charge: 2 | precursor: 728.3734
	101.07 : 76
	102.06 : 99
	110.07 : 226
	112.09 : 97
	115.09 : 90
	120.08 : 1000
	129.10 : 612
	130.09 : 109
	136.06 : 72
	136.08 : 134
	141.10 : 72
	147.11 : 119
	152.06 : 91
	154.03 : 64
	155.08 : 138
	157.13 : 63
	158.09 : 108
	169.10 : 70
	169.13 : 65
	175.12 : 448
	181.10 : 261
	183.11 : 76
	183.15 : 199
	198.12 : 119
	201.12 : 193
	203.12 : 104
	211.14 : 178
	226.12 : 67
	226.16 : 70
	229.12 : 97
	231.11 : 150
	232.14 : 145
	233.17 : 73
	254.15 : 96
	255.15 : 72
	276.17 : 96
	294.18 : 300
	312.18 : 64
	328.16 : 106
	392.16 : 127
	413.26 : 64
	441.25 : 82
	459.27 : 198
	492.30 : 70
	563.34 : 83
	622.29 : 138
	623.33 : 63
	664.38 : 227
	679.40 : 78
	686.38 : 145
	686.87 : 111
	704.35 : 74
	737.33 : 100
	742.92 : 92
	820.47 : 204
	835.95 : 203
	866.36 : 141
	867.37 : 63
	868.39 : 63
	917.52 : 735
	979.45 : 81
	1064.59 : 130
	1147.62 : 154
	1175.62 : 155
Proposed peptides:
* LPT(ph)FPGVTAFLGR - 99%
Monoisotopic mass: 1454.7323 Da; Mass error: -0.0 ppm; Bond coverage: 9 of 12; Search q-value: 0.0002; Species: Neurospora crassa; Residues whose order the peaks leave open: L1-P2, G6-V7, F10-L11
Fragment assignments: 175.12 -> y1, 232.14 -> y2, 492.30 -> y4, 563.34 -> y5, 664.38 -> y6, 820.47 -> y8, 917.52 -> y9, 459.27 -> y9^2+, 1064.59 -> y10, 211.14 -> b2, 392.16 -> b3, 158.09 -> y1-NH3, 1147.62 -> y11-H3PO4, 294.18 -> b3-H3PO4, 441.25 -> b4-H3PO4, 183.15 -> a2, 155.08 -> internal PG, 183.11 -> internal VT-H2O, 201.12 -> internal VT, 254.15 -> internal PGV, 112.09 -> Imm-R-NH3, 120.08 -> Imm-F

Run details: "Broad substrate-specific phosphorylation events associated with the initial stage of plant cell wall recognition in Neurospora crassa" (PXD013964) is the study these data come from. Origin (species): Neurospora crassa. Peptides were generated by digestion with trypsin. The instrument in this experiment was Q Exactive.